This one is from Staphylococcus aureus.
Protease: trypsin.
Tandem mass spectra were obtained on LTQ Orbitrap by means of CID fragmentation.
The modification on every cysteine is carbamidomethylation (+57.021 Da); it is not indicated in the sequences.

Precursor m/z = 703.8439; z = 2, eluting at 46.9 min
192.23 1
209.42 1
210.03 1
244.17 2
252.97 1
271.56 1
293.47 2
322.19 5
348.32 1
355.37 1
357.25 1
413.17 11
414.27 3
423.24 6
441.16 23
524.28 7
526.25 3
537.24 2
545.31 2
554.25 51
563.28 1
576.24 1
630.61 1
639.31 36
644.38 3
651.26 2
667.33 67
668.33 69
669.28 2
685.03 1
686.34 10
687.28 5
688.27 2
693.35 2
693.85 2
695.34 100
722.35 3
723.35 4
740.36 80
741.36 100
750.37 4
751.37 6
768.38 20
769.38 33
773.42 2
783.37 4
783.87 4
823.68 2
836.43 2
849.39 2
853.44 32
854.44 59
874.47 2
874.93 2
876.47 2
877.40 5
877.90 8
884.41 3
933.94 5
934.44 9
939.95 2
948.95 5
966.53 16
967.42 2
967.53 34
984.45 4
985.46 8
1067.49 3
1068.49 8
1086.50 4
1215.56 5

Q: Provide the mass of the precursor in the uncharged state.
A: A neutral mass of 1405.673 Da follows from (m/z − 1.00728) × 2.

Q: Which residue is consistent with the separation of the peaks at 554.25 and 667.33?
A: Gap of 113.08 observed, consistent with residue mass 113.08 for leucine or isoleucine (L/I).

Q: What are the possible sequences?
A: [Gln->pyro-Glu]-QDDVLLTDTTFR - 0.99

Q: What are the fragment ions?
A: y2 322.19; a4 413.17; y3 423.24; b4 441.16; y4 524.28; a5 526.25; b5 554.25; y5 639.31; b6 667.33; y6-H2O 722.35; y6 740.36; b7-H2O 750.37; b7 768.38; y7 853.44; y8 966.53; b9-NH3 967.42; b9 984.45; b10-H2O 1067.49

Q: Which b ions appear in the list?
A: b4, b5, b6, b7 and b9.